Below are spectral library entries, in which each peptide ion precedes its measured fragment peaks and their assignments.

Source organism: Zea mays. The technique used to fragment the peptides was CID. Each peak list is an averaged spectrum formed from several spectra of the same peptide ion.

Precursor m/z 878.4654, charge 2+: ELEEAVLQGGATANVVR
274.185	62	y(2)
354.161	44	b(3)-H2O
372.172	116	b(3)
373.250	56	y(3)
483.201	48	b(4)-H2O
487.288	59	y(4)
501.212	132	b(4)
554.233	144	b(5)-H2O
558.326	146	y(5)
572.249	369	b(5)
573.243	58	b(5) iso1
574.248	68	?
643.319	185	a(6)
653.305	246	b(6)-H2O
659.374	246	y(6)
671.315	646	b(6)
730.417	161	y(7)
757.398	81	y(15)++
757.889	65	y(15)++ iso1
784.401	280	b(7)
787.432	248	y(8)
794.908	54	?
827.416	50	y(9)-NH3
844.451	999	y(9)
869.449	116	precursor-H2O++
870.439	130	?
880.402	72	?
880.464	384	?
912.454	263	b(8)
951.472	41	b(9)-H2O
955.488	57	y(10)-NH3
969.480	80	b(9)
972.507	557	y(10)
1026.496	77	b(10)
1044.586	50	?
1085.593	544	y(11)
1088.615	58	?
1097.526	88	b(11)
1184.666	139	y(12)
1255.701	65	y(13)
Probability correct: 99%